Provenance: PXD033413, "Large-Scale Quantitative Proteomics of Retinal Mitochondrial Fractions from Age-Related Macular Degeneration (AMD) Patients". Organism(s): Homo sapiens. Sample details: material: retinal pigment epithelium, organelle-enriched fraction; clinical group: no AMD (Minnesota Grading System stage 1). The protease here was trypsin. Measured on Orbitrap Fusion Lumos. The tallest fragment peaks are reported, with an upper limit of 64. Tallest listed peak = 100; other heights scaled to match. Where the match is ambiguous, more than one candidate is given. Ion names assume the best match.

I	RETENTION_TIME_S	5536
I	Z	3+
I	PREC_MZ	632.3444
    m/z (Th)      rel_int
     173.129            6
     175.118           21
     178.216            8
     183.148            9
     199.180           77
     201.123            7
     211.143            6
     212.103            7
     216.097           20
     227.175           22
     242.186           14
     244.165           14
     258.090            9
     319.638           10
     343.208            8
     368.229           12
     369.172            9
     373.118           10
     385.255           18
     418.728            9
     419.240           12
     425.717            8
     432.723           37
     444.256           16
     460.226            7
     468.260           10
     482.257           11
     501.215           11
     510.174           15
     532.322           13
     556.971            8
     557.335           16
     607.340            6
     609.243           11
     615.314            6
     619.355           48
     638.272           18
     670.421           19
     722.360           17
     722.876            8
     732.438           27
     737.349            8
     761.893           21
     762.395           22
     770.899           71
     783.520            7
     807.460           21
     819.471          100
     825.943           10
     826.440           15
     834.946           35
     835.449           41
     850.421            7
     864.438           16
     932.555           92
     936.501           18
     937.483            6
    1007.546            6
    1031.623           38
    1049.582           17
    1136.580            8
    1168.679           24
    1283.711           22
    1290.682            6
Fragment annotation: 175.12: y1 +R, 343.21: y3 +PA, 444.26: y4 +T, 557.34: y5 +L, 670.42: y6 +L, 212.10: b3-H2O
Best match: ASASAPAPASATEILLTPAR - 90%
Monoisotopic mass: 1894.0160 Da; Precursor error: -2.4 ppm; Bond coverage: 5 of 19; Protein: Integral membrane protein 2C (ITM2C, Q9NQX7); Protein positions: 21-40; Organism: Homo sapiens; Residues the ladder does not order: A1-I14, P18-A19
Probably mixed in: TNLESILSYPK, charge 2, m/z 632.84; its peaks: 216.10: b2, 244.17: y2, 607.34: y5, 807.46: y7, 936.50: y8, 1049.58: y9